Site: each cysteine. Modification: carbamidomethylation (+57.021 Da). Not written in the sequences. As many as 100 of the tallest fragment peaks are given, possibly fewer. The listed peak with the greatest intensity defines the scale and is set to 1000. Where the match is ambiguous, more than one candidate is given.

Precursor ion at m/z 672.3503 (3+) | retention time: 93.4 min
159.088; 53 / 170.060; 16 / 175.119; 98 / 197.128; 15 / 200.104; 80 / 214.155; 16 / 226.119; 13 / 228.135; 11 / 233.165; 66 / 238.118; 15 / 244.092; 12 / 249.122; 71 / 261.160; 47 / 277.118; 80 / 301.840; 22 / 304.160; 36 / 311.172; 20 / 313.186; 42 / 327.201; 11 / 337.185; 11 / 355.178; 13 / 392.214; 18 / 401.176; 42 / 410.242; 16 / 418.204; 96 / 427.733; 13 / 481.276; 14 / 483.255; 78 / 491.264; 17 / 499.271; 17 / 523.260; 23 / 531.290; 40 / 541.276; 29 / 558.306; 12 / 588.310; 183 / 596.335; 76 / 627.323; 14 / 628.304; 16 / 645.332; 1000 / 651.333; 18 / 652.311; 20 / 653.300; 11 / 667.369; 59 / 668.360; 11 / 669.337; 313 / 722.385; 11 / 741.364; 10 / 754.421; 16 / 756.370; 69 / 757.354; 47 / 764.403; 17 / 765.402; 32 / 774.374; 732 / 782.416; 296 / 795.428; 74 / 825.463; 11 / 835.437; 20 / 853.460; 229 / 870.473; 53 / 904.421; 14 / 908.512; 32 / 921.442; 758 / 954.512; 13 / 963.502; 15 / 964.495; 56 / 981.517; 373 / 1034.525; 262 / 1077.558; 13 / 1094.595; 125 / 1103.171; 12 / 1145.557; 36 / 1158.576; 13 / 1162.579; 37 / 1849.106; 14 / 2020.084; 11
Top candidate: WPASVQLAQLFEGGLNER 0.99
Mods: none
Chemical formula: C91H139N25O27
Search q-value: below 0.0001
Protein: Serine hydrolase domain-containing protein (SMACR_03778, A0A8S8ZE55)
Protein positions: 259-276
Taxon: Sordaria macrospora
Measured neutral mass: 2014.029 Da
Fragment ions:
y1+: 175.12
internal-AQ: 200.10
internal-VQ: 228.14
internal-LF-CO: 233.17
internal-NE: 244.09
internal-FE-CO: 249.12
internal-LF: 261.16
internal-FE: 277.12
y2+: 304.16
internal-QLA: 313.19
b3+: 355.18
y3-NH3+: 401.18
y3+: 418.20
internal-PASVQ: 483.26
b5-H2O+: 523.26
y4+: 531.29
b5+: 541.28
y5+: 588.31
y6-H2O+: 627.32
y6-NH3+: 628.30
y6+: 645.33
b6-H2O+: 651.33
b6-NH3+: 652.31
b6+: 669.34
a7+: 754.42
y7-H2O+: 756.37
y7-NH3+: 757.35
b7-H2O+: 764.40
b7-NH3+: 765.40
y7+: 774.37
b7+: 782.42
a8+: 825.46
b8-H2O+: 835.44
b8+: 853.46
y8-NH3+: 904.42
y8+: 921.44
b9-H2O+: 963.50
b9-NH3+: 964.50
b9+: 981.52
y9+: 1034.53
b10-NH3+: 1077.56
b10+: 1094.60
y10-NH3+: 1145.56
y10+: 1162.58

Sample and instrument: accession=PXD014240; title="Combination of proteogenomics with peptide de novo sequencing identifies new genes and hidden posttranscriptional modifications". The sample is from Sordaria macrospora. Conditions of this sample: strain: R19027 (wild type); genotype: wild type; genome: PRJNA391581; material: mycelium; time: 7 days; medium: BMM liquid medium; method: trypsin digestion, pH 8. The digestion used trypsin.